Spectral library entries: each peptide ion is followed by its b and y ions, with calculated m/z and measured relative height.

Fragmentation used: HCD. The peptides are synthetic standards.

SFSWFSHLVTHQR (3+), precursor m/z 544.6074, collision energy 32
175.119	50	y1
235.108	250	b2
271.146	10	y4(2+)
303.178	50	y2
322.140	50	b3
377.222	10	y6(2+)
440.236	80	y3
445.751	180	y7(2+)
489.267	210	y8(2+)
508.219	10	b4
541.284	250	y4
562.802	380	y9(2+)
640.353	290	y5
655.841	240	y10(2+)
699.357	999	y11(2+)
753.437	210	y6
772.891	40	y12(2+)
890.495	80	y7
977.528	110	y8
1124.596	60	y9

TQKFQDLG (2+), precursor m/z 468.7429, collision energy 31
189.123	300	y2
230.114	689	b2
304.150	20	y3
358.208	140	b3
374.685	380	b6(2+)
432.209	70	y4
505.277	270	b4
579.277	70	y5
633.336	200	b5
707.372	500	y6
748.362	999	b6
835.431	40	y7

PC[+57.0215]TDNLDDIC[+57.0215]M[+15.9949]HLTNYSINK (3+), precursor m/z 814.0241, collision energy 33
147.113	260	y1
258.091	799	b2
261.156	999	y2
359.138	130	b3
374.240	180	y3
461.272	280	y4
474.165	320	b4
545.288	50	y9(2+)
588.208	170	b5
624.335	100	y5
698.821	90	y11(2+)
701.292	140	b6
738.378	140	y6
744.781	40	b12(2+)
755.363	90	y12(2+)
812.877	80	y13(2+)
816.319	140	b7
839.426	430	y7
870.390	90	y14(2+)
908.869	30	b15(2+)
931.346	290	b8
952.510	300	y8
983.953	40	y16(2+)
1044.430	80	b9
1089.569	160	y9
1091.991	100	y18(2+)
1396.635	40	y11

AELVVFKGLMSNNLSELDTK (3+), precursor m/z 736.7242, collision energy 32
147.113	110	y1
201.087	999	b2
248.160	460	y2
314.171	679	b3
363.187	180	y3
413.239	250	b4
476.271	180	y4
512.308	80	b5
588.328	20	b11(2+)
605.314	120	y5
659.376	20	b6
692.346	699	y6
758.913	20	b14(2+)
775.398	200	y14(2+)
805.430	200	y7
844.493	60	b8
848.932	200	y15(2+)
898.467	230	y16(2+)
919.473	130	y8
948.001	150	y17(2+)
957.577	70	b9
1004.543	120	y18(2+)
1033.516	100	y9
1088.617	40	b10
1120.548	200	y10
1175.649	20	b11
1251.589	150	y11
1364.673	50	y12
1421.694	200	y13
1549.789	50	y14

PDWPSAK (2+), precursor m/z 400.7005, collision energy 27
147.113	190	y1
213.087	609	b2
218.150	120	y2
305.182	140	y3
399.166	220	b3
402.235	989	y4
496.219	20	b4
583.251	40	b5
588.314	809	y5
654.288	30	b6
703.341	999	y6

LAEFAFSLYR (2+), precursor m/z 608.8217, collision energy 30
175.119	110	y1
185.128	999	b2
314.171	370	b3
338.182	150	y2
343.187	30	y5(2+)
378.706	40	y6(2+)
451.266	130	y3
461.239	70	b4
532.277	50	b5
538.298	559	y4
685.367	839	y5
756.404	889	y6
903.472	819	y7
1032.515	759	y8
1103.552	350	y9

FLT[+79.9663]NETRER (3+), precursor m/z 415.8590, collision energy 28
175.119	450	y1
261.160	210	b2
281.159	869	y4(2+)
304.162	60	y2
345.680	140	y5(2+)
402.702	999	y6(2+)
442.174	40	b3
493.209	60	y7(2+)
549.751	150	y8(2+)
561.310	60	y4

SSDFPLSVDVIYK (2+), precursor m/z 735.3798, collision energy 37
147.113	147	y1
175.071	158	b2
290.098	999	b3
310.176	358	y2
423.260	189	y3
437.167	32	b4
517.300	105	y9(2+)
522.329	179	y4
534.219	21	b5
637.356	168	y5
736.424	95	y6
823.456	410	y7
936.540	189	y8
1033.593	463	y9
1180.661	21	y10

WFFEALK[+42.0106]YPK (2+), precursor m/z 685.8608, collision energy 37
147.113	180	y1
244.166	999	y2
334.155	400	b2
407.229	789	y3
481.223	90	b3
577.334	380	y4
690.419	260	y5
761.456	440	y6
890.498	360	y7
1037.567	599	y8
1184.635	180	y9

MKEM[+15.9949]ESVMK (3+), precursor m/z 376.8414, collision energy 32
147.113	999	y1
260.143	150	b2
278.153	869	y2
377.222	270	y3
389.185	40	b3
464.254	210	y4
499.238	180	y8(2+)
593.296	120	y5
740.332	30	y6
851.364	40	b7
869.374	90	y7